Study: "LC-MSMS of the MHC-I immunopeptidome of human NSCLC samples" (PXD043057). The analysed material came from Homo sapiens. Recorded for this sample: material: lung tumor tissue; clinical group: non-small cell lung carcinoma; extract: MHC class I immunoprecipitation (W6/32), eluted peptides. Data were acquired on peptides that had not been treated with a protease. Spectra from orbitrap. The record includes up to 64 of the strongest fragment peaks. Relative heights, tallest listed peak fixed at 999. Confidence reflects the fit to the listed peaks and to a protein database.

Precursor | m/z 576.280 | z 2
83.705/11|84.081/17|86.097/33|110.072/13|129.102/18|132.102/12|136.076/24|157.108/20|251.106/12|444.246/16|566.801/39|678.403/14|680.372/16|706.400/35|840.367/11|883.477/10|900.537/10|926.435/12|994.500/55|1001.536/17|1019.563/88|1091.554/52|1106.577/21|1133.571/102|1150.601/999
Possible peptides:
1. QPMDTRQYL	fairly high, 90%
PTMs: none
Monoisotopic mass: 1150.5441 Da
Matched intensity: 6%
Protein match: Trafficking protein particle complex subunit 13 (TRAPPC13, A5PLN9)
Measured neutral mass: 1150.545 Da
What each peak is:
86.097	imm(L/I)
132.102	y1
136.076	imm(Y)
680.372	y5
840.367	b7-NH3
926.435	y7